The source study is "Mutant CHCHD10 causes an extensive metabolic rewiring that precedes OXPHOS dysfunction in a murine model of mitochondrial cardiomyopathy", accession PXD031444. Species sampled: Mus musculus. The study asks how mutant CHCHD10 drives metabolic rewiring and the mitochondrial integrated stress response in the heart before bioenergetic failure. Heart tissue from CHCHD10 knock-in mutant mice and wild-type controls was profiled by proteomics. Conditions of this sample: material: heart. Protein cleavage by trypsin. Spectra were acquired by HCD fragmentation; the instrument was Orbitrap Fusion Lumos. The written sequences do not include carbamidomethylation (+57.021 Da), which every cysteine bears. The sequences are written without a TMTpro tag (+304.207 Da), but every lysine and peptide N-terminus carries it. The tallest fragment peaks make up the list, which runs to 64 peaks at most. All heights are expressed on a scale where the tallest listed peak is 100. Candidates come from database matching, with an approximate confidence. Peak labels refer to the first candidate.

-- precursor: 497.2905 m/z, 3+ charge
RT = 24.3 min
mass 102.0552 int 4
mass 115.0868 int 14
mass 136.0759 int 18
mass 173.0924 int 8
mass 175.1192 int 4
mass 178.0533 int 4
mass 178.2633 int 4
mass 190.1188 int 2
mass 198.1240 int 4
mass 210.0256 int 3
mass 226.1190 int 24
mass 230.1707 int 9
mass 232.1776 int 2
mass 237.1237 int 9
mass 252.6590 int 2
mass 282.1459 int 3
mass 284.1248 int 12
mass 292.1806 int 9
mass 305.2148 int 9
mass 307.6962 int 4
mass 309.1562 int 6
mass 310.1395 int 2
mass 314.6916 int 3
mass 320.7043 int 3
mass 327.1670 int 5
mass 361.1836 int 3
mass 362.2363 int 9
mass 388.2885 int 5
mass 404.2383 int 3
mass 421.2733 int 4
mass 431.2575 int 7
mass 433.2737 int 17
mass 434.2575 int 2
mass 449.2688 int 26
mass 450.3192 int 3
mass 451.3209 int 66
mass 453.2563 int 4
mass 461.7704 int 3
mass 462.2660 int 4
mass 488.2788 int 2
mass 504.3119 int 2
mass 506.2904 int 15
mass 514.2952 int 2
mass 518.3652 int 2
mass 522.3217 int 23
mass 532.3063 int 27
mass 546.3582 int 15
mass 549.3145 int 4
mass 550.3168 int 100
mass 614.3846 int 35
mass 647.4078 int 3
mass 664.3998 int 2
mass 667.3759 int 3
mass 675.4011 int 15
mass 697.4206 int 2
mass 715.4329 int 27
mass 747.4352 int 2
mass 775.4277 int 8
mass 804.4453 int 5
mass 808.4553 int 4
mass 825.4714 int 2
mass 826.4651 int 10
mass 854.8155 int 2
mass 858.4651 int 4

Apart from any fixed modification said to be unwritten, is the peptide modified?
Negative.

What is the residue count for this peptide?
The peptide is 8 residues long.

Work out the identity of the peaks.
451.3209 (y1) | 614.3846 (y2) | 307.6962 (y2++) | 715.4329 (y3) | 362.2363 (b1) | 449.2688 (b2) | 550.3168 (b3) | 775.4277 (b5) | 697.4206 (y3-H2O) | 826.4651 (y4-NH3) | 461.7704 (y5-H2O++) | 462.2660 (y5-NH3++) | 431.2575 (b2-H2O) | 532.3063 (b3-H2O) | 858.4651 (b6-H2O) | 421.2733 (a2) | 522.3217 (a3) | 747.4352 (a5) | 198.1240 (int PQ-CO) | 226.1190 (int PQ) | 309.1562 (int TPQ-H2O) | 327.1670 (int TPQ) | 136.0759 (Y immonium) | 305.2148 (tag ion)

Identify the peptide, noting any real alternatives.
GSTPQTYK, confident, 99%